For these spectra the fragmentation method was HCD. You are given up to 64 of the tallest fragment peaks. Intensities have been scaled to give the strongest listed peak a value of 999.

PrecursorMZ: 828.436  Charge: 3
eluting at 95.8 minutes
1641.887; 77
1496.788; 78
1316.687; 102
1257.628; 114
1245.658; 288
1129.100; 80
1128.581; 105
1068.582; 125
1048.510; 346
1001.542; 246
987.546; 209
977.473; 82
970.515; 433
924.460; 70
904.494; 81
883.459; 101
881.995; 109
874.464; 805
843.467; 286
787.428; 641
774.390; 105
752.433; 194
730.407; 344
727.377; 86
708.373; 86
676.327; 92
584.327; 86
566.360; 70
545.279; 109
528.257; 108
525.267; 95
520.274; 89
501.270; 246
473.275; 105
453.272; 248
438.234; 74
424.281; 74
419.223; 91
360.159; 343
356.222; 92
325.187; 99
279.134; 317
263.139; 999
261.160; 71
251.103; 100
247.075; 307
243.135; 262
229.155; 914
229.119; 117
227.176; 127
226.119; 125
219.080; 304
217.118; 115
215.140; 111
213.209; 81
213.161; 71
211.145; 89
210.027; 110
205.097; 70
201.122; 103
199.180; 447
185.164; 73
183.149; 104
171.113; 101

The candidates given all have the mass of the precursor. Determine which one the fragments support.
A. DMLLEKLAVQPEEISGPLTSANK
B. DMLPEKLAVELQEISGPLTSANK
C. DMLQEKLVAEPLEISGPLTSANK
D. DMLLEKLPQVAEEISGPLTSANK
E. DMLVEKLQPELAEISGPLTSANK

Choice D, DMLLEKLPQVAEEISGPLTSANK. Count of matched b and y ions: 11 for A, 10 for B, 10 for C, 15 for D and 10 for E.

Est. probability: 99%
Matched peaks:
- y2 +NK, 261.160
- y4 +SA, 419.223
- y5 +T, 520.274
- y7 +PL, 730.407
- y8 +G, 787.428
- y9 +S, 874.464
- y10 +I, 987.546
- y13 +AEE, 1316.687
- y14 2+ +V, 708.373
- b2 +DM, 247.075
- b3 +L, 360.159
- b7, 843.467
- b9 +PQ, 1068.582
- b10 2+ +V, 584.327
- b13 +AEE, 1496.788
- y10-NH3, 970.515
- a2, 219.080
- int(PQV), 325.187
- int(PQVAE), 525.267